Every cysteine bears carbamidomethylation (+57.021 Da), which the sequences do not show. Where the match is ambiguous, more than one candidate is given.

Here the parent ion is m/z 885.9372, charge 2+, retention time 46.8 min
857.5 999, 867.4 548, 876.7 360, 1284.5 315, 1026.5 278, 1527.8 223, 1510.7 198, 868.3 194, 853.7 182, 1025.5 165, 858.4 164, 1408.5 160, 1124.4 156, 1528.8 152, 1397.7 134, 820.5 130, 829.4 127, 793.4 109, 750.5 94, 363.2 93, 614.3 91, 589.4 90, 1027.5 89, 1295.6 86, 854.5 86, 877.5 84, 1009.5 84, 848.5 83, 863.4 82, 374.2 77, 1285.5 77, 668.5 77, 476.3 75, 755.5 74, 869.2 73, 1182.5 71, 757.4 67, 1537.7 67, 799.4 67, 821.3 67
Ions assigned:
363.2 → y3
374.2 → b3
476.3 → y4
589.4 → y5
793.4 → y7
820.5 → y14-18^2+
829.4 → y14^2+
863.4 → y8-17
876.7 → parent-18^2+
1009.5 → y9
1124.4 → y10
1182.5 → b10
1284.5 → y11
1285.5 → y11 isotope
1295.6 → b11
1397.7 → y12
1408.5 → b12
1510.7 → y13
1537.7 → b13
Match: LM[Oxidation]LLCDESGFLIESK (99%)
Molecular formula: C77H127N17O26S2 | Theoretical neutral mass: 1769.8580 Da | Precursor error: +1.1 ppm | Bonds covered: 11 of 14 | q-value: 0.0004 | Measured neutral mass: 1769.860 Da

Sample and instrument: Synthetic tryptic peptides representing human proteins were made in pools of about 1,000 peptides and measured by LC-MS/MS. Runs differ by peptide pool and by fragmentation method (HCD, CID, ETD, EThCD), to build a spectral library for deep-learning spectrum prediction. Synthetic tryptic peptide pools, 1 h LC gradient, Orbitrap Fusion Lumos, DDA with HCD, ion trap CID, ETD fragmentation methods. Sample conditions: run type: standard; material: synthetic tryptic peptide pool. Peptides were fragmented with CID. Fragment masses are of low resolution, good to about 0.5 m/z. The sample consists of synthetic peptides.